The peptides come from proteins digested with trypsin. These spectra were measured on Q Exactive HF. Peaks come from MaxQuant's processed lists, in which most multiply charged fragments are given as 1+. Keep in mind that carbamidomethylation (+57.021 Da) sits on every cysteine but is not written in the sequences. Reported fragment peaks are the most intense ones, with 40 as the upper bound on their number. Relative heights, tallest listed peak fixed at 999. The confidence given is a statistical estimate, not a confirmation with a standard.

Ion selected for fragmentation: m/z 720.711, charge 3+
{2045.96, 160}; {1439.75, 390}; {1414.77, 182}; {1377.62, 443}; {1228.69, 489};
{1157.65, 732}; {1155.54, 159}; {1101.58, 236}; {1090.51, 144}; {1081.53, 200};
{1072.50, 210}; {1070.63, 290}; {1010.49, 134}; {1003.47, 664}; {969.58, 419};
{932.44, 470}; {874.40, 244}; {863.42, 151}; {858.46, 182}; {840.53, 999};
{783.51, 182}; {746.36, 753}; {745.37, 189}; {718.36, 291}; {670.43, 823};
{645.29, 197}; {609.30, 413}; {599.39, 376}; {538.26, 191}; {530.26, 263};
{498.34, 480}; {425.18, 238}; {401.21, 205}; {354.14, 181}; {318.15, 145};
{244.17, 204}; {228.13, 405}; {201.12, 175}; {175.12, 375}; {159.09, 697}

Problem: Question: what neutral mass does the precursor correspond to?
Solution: 2159.111 Da, the result of (m/z minus 1.00728) times 3.

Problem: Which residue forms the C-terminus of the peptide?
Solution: R, arginine.

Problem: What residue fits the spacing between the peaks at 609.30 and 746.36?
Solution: The gap is 137.06, which matches histidine (H), residue mass 137.06.

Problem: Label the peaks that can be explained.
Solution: y1 +R = 175.12, y4 +PLL = 498.34, y5 +T = 599.39, y6 +A = 670.43, y7 +L = 783.51, y8 +G = 840.53, y9 +E = 969.58, y10 +T = 1070.63, y11 +S = 1157.65, y12 +A = 1228.69, y13 +W = 1414.77, b3 +DTH = 354.14, b4 +A = 425.18, b5 +L = 538.26, b6 +A = 609.30, b7 +H = 746.36, b8 +W = 932.44, b9 +A = 1003.47, b10 +S = 1090.51, b13 +TEG = 1377.62, b10-18 = 1072.50, a7 = 718.36, imm(W) = 159.09

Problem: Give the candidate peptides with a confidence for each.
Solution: DTHALAHWASTEGLATPLLR
Probability: 99%
Alternative assignments: -

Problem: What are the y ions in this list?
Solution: y1, y4, y5, y6, y7, y8, y9, y10, y11, y12 and y13.